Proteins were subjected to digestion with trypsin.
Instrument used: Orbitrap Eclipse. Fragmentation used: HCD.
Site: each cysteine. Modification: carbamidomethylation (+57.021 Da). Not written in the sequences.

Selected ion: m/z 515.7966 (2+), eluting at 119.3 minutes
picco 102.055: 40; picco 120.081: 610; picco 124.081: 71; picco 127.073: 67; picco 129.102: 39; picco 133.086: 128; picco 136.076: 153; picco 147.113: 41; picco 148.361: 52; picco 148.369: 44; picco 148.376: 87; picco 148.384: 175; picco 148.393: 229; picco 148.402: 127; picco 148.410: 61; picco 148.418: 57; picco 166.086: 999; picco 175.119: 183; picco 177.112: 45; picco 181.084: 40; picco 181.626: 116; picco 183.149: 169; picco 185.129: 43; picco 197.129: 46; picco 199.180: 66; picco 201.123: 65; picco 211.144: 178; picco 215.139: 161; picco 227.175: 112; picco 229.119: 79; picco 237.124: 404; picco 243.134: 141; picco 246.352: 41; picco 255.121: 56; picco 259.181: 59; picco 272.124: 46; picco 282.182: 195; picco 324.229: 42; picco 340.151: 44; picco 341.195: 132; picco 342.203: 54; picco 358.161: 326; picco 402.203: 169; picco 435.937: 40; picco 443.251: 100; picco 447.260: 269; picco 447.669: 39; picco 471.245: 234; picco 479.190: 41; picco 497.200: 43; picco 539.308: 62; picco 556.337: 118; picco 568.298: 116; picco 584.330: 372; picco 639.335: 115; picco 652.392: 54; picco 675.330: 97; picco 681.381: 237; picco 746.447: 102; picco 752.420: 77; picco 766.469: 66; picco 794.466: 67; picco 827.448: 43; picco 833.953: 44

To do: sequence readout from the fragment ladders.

For precursor m/z 515.7966 and charge 2+: neutral mass 1029.579 Da.

Series: y; read from: C-terminus; start: water plus a proton (19.018):
y1 166.086: +147.068 = F
y2 237.124: +71.038 = A
y4 447.260: +210.136 = a gap (could be L/I + P, in either order)
How far from the last y ion to MH+? 583.33 = a gap that this step does not resolve

Series: b; read from: N-terminus; start: a proton (1.007):
b2 243.134: +242.127 = a gap (could be E + L/I, or K + N, in either order)
b3 358.161: +115.027 = D
b4 471.245: +113.084 = L/I
b5 584.330: +113.085 = L/I
b6 681.381: +97.051 = P
b7 794.466: +113.085 = L/I
Gap between the last b ion and the whole peptide (MH+, less water): 218.11 = a gap (could be A + F, in either order)

So far the sequence reads [242.127 Da]DLLPLAF, with masses in place of the unread parts. Any L could be I.

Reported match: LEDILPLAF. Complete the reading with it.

242.127 = LE (calculated 242.127)
The peptide's calculated mass is 1029.575 Da.

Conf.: near certain
Peak assignments:
166.09	y1
237.12	y2
447.26	y4
243.13	b2
358.16	b3
471.25	b4
584.33	b5
681.38	b6
794.47	b7
340.15	b3-H2O
215.14	a2
443.25	a4
556.34	a5
766.47	a7
183.15	int(LP-CO)
185.13	int(LA)
199.18	int(IL-CO)
201.12	int(DI-CO)
211.14	int(LP)
227.18	int(IL)
229.12	int(DI)
282.18	int(PLA)
324.23	int(ILP)
342.20	int(DIL)
102.06	immonium E
120.08	immonium F